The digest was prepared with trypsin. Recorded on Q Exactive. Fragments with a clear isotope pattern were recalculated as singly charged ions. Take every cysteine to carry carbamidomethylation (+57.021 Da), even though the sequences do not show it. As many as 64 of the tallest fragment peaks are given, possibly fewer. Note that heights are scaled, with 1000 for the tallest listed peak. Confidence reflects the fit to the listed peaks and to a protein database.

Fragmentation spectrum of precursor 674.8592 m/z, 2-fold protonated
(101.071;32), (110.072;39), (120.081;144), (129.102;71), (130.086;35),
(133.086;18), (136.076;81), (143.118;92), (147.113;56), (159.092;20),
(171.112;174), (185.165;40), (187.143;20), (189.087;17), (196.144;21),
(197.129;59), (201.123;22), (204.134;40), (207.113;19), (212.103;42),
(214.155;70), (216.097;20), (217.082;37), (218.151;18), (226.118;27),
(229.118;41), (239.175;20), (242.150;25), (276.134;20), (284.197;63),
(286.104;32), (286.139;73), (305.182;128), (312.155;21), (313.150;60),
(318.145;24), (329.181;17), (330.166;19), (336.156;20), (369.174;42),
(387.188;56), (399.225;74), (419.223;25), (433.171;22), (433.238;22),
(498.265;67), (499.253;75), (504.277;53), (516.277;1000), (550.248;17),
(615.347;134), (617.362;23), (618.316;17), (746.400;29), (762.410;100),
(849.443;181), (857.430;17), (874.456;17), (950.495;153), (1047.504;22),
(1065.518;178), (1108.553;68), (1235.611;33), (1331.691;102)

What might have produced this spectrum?
LGLDTSFVPNTGK
Estimated probability: 98%

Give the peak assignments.
y5 at 516.277, y8 at 849.443, y10 at 1065.518, b2 at 171.112, y9 at 950.495, immonium F at 120.081, y6 at 615.347, y3 at 305.182, y7 at 762.410, a2 at 143.118, y5-NH3 at 499.253, b4 at 399.225, int. GLD at 286.139, y1-H2O at 129.102, y5-H2O at 498.265, b3 at 284.197, int. PNT at 313.150, int. VP at 197.129, int. GLDT at 387.188, y1 at 147.113, int. PN at 212.103, int. LD at 229.118, y2 at 204.134, int. DT at 217.082, y1-NH3 at 130.086, y12 at 1235.611, y4 at 419.223, int. TSF-H2O at 318.145, int. LD-CO at 201.123, y10-H2O at 1047.504, int. LDT-H2O at 312.155, int. TSF at 336.156, int. NT at 216.097, int. LDT at 330.166, int. TS at 189.087, y12^2+ at 618.316

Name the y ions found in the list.
y1, y2, y3, y4, y5, y6, y7, y8, y9, y10 and y12.

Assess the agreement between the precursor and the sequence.
The deviation from the calculated m/z of 674.8590 is +0.3 ppm.

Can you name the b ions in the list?
b2, b3 and b4.

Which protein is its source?
Non-selective voltage-gated ion channel VDAC3 (vdac3, B0R197), residues 132 to 144.